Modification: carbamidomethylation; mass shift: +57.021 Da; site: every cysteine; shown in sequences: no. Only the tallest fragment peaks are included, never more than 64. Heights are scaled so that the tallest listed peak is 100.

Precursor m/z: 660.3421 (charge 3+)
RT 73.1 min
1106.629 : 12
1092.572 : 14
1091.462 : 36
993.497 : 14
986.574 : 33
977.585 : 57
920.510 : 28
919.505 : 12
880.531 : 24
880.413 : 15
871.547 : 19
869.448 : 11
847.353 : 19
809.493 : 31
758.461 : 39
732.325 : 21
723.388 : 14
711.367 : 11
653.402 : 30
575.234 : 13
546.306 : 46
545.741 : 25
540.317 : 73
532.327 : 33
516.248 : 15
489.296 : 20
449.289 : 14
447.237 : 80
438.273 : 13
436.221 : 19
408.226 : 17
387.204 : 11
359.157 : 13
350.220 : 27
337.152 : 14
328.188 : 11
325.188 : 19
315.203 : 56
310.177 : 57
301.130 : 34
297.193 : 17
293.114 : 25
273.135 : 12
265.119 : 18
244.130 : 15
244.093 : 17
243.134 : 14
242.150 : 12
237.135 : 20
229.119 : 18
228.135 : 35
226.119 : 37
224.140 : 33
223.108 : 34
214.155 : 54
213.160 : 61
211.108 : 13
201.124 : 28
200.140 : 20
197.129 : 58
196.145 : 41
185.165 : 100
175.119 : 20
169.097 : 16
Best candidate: QLYETDDKDLVIVHYK [0.99]
Modified residues: none; Formula: C90H139N21O29; Precursor error: -0.1 ppm; Matched intensity: 33%; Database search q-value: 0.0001; Protein match: Phosphoribosylaminoimidazole-succinocarboxamide synthase (purC, Q8REV1); Residues: 14-29; Protein's organism: Fusobacterium nucleatum
Ion assignments:
1106.629 : 12 ?
1092.572 : 14 ?
1091.462 : 36 b9-NH3
993.497 : 14 ?
986.574 : 33 y8
977.585 : 57 ?
920.510 : 28 ?
919.505 : 12 ?
880.531 : 24 ?
880.413 : 15 ?
871.547 : 19 y7
869.448 : 11 y14++
847.353 : 19 b7-H2O
809.493 : 31 ?
758.461 : 39 y6
732.325 : 21 b6-H2O
723.388 : 14 y12++
711.367 : 11 ?
653.402 : 30 ?
575.234 : 13 ?
546.306 : 46 y4
545.741 : 25 b9-H2O++
540.317 : 73 ?
532.327 : 33 ?
516.248 : 15 b4-H2O
489.296 : 20 ?
449.289 : 14 VIVH internal
447.237 : 80 y3
438.273 : 13 ?
436.221 : 19 ?
408.226 : 17 ?
387.204 : 11 b3-H2O
359.157 : 13 DDK internal
350.220 : 27 IVH internal
337.152 : 14 ?
328.188 : 11 DLV internal
325.188 : 19 ?
315.203 : 56 ?
310.177 : 57 y2
301.130 : 34 ?
297.193 : 17 ?
293.114 : 25 ?
273.135 : 12 ?
265.119 : 18 ?
244.130 : 15 ?
244.093 : 17 ?
243.134 : 14 ?
242.150 : 12 b2
237.135 : 20 ?
229.119 : 18 ?
228.135 : 35 ?
226.119 : 37 ?
224.140 : 33 b2-H2O
223.108 : 34 ?
214.155 : 54 a2
213.160 : 61 ?
211.108 : 13 ?
201.124 : 28 ?
200.140 : 20 ?
197.129 : 58 ?
196.145 : 41 ?
185.165 : 100 ?
175.119 : 20 ?
169.097 : 16 ?

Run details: The sample analysed here came from Fusobacterium nucleatum subsp. nucleatum ATCC 23726. Sample conditions: strain: ATCC 23726; material: cells; genome: NZ_CP028109.1. Peptides were produced with trypsin as the protease. MS instrument: Orbitrap Fusion | fragmentation: HCD.